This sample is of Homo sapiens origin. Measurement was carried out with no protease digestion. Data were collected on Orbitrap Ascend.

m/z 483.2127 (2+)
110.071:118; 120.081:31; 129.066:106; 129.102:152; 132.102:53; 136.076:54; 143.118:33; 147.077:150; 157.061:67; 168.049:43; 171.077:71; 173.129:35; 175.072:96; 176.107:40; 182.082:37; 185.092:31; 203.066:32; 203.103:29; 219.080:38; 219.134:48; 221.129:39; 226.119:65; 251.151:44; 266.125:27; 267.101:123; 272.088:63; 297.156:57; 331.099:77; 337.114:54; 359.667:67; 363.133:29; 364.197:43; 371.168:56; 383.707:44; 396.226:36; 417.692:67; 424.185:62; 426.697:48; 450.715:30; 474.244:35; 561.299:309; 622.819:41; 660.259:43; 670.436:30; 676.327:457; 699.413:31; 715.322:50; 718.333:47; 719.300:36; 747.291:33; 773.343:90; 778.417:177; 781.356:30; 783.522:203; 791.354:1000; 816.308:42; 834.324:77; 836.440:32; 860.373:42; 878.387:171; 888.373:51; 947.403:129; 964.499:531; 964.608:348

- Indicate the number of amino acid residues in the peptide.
  9 amino acid residues.

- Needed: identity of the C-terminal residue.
  L/I, leucine or isoleucine.

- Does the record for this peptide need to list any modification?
  Nope.

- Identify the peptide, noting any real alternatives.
  SSDDGRESL
Confidence in the match: 99%
Not ruled out: none

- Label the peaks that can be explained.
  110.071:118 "unassigned"; 120.081:31 "unassigned"; 129.066:106 "unassigned"; 129.102:152 "unassigned"; 132.102:53 "y1"; 136.076:54 "unassigned"; 143.118:33 "unassigned"; 147.077:150 "a2"; 157.061:67 "b2-H2O"; 168.049:43 "unassigned"; 171.077:71 "unassigned"; 173.129:35 "unassigned"; 175.072:96 "b2"; 176.107:40 "unassigned"; 182.082:37 "unassigned"; 185.092:31 "unassigned"; 203.066:32 "internal SD"; 203.103:29 "unassigned"; 219.080:38 "unassigned"; 219.134:48 "y2"; 221.129:39 "unassigned"; 226.119:65 "unassigned"; 251.151:44 "unassigned"; 266.125:27 "unassigned"; 267.101:123 "unassigned"; 272.088:63 "b3-H2O"; 297.156:57 "unassigned"; 331.099:77 "unassigned"; 337.114:54 "unassigned"; 359.667:67 "unassigned"; 363.133:29 "unassigned"; 364.197:43 "unassigned"; 371.168:56 "unassigned"; 383.707:44 "unassigned"; 396.226:36 "unassigned"; 417.692:67 "unassigned"; 424.185:62 "unassigned"; 426.697:48 "unassigned"; 450.715:30 "unassigned"; 474.244:35 "unassigned"; 561.299:309 "y5"; 622.819:41 "unassigned"; 660.259:43 "unassigned"; 670.436:30 "unassigned"; 676.327:457 "y6"; 699.413:31 "unassigned"; 715.322:50 "unassigned"; 718.333:47 "unassigned"; 719.300:36 "a7"; 747.291:33 "b7"; 773.343:90 "y7-H2O"; 778.417:177 "unassigned"; 781.356:30 "unassigned"; 783.522:203 "unassigned"; 791.354:1000 "y7"; 816.308:42 "b8-H2O"; 834.324:77 "b8"; 836.440:32 "unassigned"; 860.373:42 "y8-H2O"; 878.387:171 "y8"; 888.373:51 "unassigned"; 947.403:129 "unassigned"; 964.499:531 "unassigned"; 964.608:348 "unassigned"